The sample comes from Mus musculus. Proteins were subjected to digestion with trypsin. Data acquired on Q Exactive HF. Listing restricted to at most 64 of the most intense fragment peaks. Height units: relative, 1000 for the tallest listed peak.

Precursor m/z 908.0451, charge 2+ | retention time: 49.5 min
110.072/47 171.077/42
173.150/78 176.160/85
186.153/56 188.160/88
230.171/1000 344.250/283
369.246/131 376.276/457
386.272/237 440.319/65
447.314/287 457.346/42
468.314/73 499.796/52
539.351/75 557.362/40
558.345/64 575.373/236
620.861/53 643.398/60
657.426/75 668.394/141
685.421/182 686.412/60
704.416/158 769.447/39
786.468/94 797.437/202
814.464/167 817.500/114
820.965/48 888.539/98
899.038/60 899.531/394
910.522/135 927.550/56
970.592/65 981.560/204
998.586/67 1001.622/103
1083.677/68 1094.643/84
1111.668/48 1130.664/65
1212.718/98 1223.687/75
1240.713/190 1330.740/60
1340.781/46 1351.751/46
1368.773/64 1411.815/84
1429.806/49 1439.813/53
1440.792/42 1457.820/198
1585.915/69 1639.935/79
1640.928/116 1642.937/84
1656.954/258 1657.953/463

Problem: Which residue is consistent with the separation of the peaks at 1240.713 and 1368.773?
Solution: Observed 128.060, residue mass 128.059, matched to glutamine (Q).

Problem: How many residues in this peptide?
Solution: Number of residues: 12.

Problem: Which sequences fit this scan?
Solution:
1) [TMT6plex]-RVAEELALEQAK[TMT6plex] (99%)

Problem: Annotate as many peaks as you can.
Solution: 230.171 = tag ion, 376.276 = y(1)+, 386.272 = b(1)+, 447.314 = y(2)+, 457.346 = a(2)+, 468.314 = b(2)-NH3+, 499.796 = b(7)++, 539.351 = b(3)-NH3+, 557.362 = y(3)-H2O+, 558.345 = y(3)-NH3+, 575.373 = y(3)+, 620.861 = b(9)++, 657.426 = a(4)+, 668.394 = b(4)-NH3+, 685.421 = b(4)+, 686.412 = y(4)-H2O+, 704.416 = y(4)+, 786.468 = a(5)+, 797.437 = b(5)-NH3+, 814.464 = b(5)+, 817.500 = y(5)+, 888.539 = y(6)+, 899.038 = precursor-H2O++, 899.531 = precursor-NH3++, 910.522 = b(6)-NH3+, 927.550 = b(6)+, 970.592 = a(7)+, 981.560 = b(7)-NH3+, 998.586 = b(7)+, 1001.622 = y(7)+, 1083.677 = a(8)+, 1094.643 = b(8)-NH3+, 1111.668 = b(8)+, 1130.664 = y(8)+, 1212.718 = a(9)+, 1223.687 = b(9)-NH3+, 1240.713 = b(9)+, 1330.740 = y(10)+, 1340.781 = a(10)+, 1351.751 = b(10)-NH3+, 1368.773 = b(10)+, 1411.815 = y(11)-H2O+, 1429.806 = y(11)+, 1439.813 = b(11)+

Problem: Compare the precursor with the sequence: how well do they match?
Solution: Referenced to the computed m/z of 908.0406, the error is +4.9 ppm.